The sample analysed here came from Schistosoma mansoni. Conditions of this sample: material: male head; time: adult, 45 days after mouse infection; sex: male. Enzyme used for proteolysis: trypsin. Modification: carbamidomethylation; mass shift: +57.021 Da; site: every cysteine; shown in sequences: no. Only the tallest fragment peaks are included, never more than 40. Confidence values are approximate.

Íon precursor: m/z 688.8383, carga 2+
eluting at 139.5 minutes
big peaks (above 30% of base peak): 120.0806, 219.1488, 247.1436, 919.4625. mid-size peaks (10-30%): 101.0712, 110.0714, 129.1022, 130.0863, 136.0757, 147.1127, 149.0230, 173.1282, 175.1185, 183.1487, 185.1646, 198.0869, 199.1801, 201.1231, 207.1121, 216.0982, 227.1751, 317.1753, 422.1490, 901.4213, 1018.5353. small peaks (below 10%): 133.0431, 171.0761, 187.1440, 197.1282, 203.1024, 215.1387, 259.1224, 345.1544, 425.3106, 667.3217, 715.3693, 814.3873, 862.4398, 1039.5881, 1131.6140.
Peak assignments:
147.1127  y1
667.3217  y5
814.3873  y6
901.4213  y7
216.0982  b2
129.1022  y1-H2O
130.0863  y1-NH3
198.0869  b2-H2O
345.1544  b3-H2O
101.0712  a1
422.1490  internal FCN
120.0806  F immonium
133.0431  C(cam) immonium
Suggested sequence: QSFLSFCNFVK
Confidence: 99%
Alternatives: none
Modified residues: only the fixed ones; Intensity explained: 38%; Order taken from the database: Q1-S2, F3-L4, C7-V10